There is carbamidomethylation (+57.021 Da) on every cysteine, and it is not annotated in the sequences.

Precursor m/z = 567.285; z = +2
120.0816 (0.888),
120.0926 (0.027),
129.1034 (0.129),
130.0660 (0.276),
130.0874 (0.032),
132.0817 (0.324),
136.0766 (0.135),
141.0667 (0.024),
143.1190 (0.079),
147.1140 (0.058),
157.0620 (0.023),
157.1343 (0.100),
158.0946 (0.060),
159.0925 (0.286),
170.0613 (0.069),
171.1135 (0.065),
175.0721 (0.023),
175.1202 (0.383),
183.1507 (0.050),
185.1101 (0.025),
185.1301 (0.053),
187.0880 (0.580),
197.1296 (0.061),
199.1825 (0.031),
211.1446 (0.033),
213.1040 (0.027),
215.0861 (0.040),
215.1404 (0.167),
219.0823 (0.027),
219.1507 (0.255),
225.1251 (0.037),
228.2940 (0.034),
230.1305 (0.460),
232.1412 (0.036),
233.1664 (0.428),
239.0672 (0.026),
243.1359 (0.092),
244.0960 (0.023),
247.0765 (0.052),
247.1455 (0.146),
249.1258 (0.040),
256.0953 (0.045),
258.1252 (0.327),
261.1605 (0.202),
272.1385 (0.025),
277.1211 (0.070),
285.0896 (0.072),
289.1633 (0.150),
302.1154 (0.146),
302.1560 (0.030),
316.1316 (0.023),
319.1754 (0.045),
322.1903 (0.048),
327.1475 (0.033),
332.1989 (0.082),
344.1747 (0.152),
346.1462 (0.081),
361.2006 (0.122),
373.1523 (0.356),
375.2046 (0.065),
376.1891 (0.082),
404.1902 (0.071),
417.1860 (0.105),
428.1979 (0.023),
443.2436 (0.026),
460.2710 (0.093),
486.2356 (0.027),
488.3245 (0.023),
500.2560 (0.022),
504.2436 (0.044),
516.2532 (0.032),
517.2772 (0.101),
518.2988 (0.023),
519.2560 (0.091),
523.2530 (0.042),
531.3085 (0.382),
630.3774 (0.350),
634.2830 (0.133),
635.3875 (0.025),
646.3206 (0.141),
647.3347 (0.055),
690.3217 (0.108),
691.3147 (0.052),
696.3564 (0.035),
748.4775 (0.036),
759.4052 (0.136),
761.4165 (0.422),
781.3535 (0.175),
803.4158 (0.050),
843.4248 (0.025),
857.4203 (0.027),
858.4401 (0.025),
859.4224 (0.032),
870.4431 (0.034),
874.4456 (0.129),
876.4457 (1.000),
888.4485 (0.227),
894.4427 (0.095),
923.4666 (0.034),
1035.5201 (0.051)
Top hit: AWDMVAVWR [99%]
Mods: none | Formula: C53H76N14O12S | Cleavages seen: 7 of 8 | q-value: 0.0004 | Source protein: Leucine carboxyl methyltransferase 1 (A0A8R2DMN2) | Position in protein: 260-268
What each peak is:
y1-NH3: 158.0946
W immonium: 159.0925
y1: 175.1202
a2: 230.1305
b2: 258.1252
int(MVA): 302.1560
y2-NH3: 344.1747
int(DMV): 346.1462
y2: 361.2006
b3: 373.1523
int(DMVA): 417.1860
y3-NH3: 443.2436
y3: 460.2710
y8-NH3++: 523.2530
y4: 531.3085
y5: 630.3774
y6: 761.4165
y7-H2O: 858.4401
y7-NH3: 859.4224
y7: 876.4457
Looks chimeric with: FIALWENNK (2+, m/z 567.80): y1 147.1140, b2 261.1605, b3 332.1989, y4 504.2436, y5 690.3217, y6 803.4158, b7 874.4456

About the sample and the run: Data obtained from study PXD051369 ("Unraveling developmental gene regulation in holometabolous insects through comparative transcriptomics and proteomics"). Sample organism: Bombyx mori. Sample conditions: material: whole animal; time: egg, freshly laid (white); stage: egg. Protease for the digest: trypsin. The spectra come from Orbitrap Exploris 480, and fragmentation was by HCD.